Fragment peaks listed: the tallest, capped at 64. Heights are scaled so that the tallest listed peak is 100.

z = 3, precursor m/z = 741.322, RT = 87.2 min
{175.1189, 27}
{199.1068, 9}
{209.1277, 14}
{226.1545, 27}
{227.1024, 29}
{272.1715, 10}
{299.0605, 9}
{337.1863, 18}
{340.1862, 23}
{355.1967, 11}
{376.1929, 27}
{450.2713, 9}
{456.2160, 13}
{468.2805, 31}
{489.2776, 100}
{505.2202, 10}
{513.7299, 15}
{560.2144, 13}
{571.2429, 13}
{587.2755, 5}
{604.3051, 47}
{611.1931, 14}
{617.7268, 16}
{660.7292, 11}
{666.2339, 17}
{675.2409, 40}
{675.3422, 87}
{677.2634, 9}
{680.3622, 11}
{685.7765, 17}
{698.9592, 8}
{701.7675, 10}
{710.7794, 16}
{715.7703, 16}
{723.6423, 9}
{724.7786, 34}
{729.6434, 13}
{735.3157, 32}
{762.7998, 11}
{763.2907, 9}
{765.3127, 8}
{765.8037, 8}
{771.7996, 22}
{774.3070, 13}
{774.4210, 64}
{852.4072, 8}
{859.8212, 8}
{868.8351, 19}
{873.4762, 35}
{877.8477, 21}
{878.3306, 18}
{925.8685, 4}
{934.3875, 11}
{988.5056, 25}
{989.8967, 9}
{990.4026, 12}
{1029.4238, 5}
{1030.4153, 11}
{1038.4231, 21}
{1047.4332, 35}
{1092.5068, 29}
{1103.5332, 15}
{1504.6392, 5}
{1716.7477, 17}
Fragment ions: no assignments
Top candidate: no peptide assigned
Neutral mass: 2220.944 Da

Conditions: Organism(s): Mus musculus. The study asks how Anks3 mediates cilia-dependent polycystin signaling in the kidney. Anks3 was immunoprecipitated from primary kidney cell cultures of an inducible Pkd1 conditional mouse line, with (Pkd1 knockout) or without (wild type) in vitro doxycycline induction, three mice each. The Anks3 interactors and phosphorylation changes were compared by label-free proteomics. Sample details: strain: Pkd1 flox/flox; Pax8rtTA; TetOCre; material: primary kidney cell culture; extract: anti-Anks3 immunoprecipitate, 75 kDa gel band. Protease: trypsin. Recorded on Q Exactive Plus.